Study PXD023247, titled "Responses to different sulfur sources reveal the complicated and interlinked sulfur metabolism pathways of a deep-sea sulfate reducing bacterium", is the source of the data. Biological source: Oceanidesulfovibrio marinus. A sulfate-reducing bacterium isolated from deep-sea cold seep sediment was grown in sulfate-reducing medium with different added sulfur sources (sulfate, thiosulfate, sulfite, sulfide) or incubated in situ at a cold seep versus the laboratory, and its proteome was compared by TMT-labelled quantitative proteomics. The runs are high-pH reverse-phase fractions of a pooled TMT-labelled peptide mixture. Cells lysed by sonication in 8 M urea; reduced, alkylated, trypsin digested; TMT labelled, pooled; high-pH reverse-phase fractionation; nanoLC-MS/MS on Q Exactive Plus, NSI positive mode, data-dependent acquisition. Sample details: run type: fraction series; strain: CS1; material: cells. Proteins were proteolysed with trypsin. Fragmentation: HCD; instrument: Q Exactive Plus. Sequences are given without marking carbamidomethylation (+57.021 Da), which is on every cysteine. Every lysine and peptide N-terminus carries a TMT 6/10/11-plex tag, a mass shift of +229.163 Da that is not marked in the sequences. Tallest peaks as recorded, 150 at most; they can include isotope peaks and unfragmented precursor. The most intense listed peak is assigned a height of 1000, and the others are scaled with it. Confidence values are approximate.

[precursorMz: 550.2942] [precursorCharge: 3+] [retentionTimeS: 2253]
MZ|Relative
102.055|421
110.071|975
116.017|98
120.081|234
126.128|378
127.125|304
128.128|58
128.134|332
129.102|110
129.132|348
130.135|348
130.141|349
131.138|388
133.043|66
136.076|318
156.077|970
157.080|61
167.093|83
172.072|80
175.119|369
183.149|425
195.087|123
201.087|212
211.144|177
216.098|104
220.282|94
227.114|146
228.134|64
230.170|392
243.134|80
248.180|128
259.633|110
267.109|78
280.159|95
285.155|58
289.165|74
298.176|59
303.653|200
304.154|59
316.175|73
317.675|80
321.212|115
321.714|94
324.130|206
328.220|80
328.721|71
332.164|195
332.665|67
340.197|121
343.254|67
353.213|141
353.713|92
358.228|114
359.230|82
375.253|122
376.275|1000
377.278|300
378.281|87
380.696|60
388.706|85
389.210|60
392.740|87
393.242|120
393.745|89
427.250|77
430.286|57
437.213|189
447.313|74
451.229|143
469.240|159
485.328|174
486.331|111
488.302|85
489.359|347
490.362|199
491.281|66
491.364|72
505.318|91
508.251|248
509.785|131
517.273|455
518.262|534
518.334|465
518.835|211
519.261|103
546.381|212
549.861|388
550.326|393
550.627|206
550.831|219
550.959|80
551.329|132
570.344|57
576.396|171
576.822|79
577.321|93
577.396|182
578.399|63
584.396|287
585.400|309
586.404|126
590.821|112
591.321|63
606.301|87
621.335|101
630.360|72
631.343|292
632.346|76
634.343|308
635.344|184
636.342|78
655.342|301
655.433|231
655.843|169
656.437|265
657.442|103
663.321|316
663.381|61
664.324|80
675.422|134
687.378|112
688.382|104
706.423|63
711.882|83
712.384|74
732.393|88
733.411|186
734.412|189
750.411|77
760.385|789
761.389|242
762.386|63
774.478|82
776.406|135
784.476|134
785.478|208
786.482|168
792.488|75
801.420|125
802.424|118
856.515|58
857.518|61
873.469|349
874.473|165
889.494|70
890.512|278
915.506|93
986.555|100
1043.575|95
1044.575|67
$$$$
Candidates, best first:
* QCLELLGHELAH	0.99
Modified residues: only the fixed ones; Monoisotopic mass: 1647.8606 Da; Precursor error: +0.1 ppm; Explained intensity: 43%; Bonds covered: 11 of 11; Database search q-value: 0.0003; Organism: Oceanidesulfovibrio marinus; Peptide ends: one end was not made by the enzyme
Peak assignments: imm H (110.071); y1 (156.077); b4 (760.385); b2 (518.262); imm E (102.055); intact tag (230.170); tag reporter (131.138); tag reporter (126.128); b5 (873.469); tag reporter (130.141); tag reporter (129.132); tag reporter (130.135); tag reporter (128.134); y6 (663.321); tag reporter (127.125); b9++ (655.342); b3 (631.343); b4 M+1 (761.389); internal-GHE (324.130); y5++ (303.653); y6++ (332.164); internal-LGHE (437.213); b9++ M+1 (655.843); b5 M+1 (874.473); y4 (469.240); y2 (227.114); y4-H2O (451.229); y7 (776.406); y3 (340.197); b1 (358.228); b8++ (590.821); b2 M+1 (519.261); b6 (986.555); b7 (1043.575); a4 (732.393); y5 (606.301); y7++ (388.706); b10++ (711.882); y6 M+1 (664.324); b3 M+1 (632.346); b10++ M+1 (712.384); y8 (889.494); b7 M+1 (1044.575); y6++ M+1 (332.665); imm C(cam) (133.043); b8++ M+1 (591.321); b4 M+2 (762.386); y1 M+1 (157.080); y7++ M+1 (389.210); y5++ M+1 (304.154); tag reporter (128.128)